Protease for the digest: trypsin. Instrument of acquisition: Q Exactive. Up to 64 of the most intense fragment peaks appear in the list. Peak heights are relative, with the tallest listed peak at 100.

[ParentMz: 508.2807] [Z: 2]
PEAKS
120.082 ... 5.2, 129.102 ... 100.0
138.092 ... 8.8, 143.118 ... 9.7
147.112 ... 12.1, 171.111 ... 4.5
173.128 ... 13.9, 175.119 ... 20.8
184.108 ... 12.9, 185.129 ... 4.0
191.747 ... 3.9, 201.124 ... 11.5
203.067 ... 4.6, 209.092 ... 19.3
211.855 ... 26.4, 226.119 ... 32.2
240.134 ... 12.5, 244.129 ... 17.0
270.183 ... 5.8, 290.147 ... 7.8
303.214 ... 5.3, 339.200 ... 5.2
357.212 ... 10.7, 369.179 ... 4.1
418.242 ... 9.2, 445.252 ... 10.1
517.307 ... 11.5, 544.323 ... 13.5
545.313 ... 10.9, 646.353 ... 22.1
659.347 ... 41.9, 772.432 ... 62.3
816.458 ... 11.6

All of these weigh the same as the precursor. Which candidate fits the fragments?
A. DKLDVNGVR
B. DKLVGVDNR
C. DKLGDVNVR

DKLDVNGVR, listed as A. Matching b and y ions: 7 for A, 5 for B and 5 for C.

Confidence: 99%
Ion assignments: 175.119 [y1+], 226.119 [b2-H2O+], 244.129 [b2+], 339.200 [b3-H2O+], 357.212 [b3+], 445.252 [y4+], 544.323 [y5+], 659.347 [y6+], 772.432 [y7+]